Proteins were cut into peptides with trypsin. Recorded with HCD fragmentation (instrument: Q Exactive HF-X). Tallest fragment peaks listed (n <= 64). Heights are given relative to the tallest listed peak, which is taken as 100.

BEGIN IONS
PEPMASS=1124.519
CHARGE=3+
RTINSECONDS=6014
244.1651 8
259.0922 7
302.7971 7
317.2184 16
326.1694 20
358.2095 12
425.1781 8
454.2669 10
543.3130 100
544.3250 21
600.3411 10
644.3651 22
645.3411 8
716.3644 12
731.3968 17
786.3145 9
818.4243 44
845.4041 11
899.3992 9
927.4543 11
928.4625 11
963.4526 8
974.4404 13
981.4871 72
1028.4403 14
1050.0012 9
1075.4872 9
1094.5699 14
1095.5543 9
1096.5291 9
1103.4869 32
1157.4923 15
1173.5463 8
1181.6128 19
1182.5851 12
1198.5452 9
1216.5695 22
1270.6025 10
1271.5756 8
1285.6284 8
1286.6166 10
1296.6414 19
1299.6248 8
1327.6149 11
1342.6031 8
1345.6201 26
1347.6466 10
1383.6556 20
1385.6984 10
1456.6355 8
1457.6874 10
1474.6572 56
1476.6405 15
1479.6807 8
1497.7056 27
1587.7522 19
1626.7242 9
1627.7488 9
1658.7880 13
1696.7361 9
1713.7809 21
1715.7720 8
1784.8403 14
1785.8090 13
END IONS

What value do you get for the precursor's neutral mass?
It comes to 3370.535 Da, via (m/z − 1.00728) × 3.

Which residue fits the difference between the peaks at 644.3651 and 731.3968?
The step is 87.0317; serine (S) has residue mass 87.0320 and matches it.

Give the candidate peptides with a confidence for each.
#1 IGFPETAEEELEEIASENSDSIYSSTPEVKA: 99%

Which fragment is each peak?
317.2184: y3
543.3130: y5
644.3651: y6
731.3968: y7
818.4243: y8
981.4871: y9
1094.5699: y10
1181.6128: y11
1296.6414: y12
1383.6556: y13
1497.7056: y14
1626.7242: y15
1713.7809: y16
1784.8403: y17
716.3644: b7
845.4041: b8
974.4404: b9
1103.4869: b10
1216.5695: b11
1345.6201: b12
1474.6572: b13
1587.7522: b14
1658.7880: b15
1479.6807: y14-H2O
1696.7361: y16-NH3
1198.5452: b11-H2O
1327.6149: b12-H2O
1456.6355: b13-H2O
1075.4872: a10
259.0922: internal EE
326.1694: internal PEV
454.2669: internal PEVK

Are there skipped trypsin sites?
The enzyme failed to cut after K30, giving a count of 1.

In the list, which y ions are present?
y3, y5, y6, y7, y8, y9, y10, y11, y12, y13, y14, y15, y16 and y17.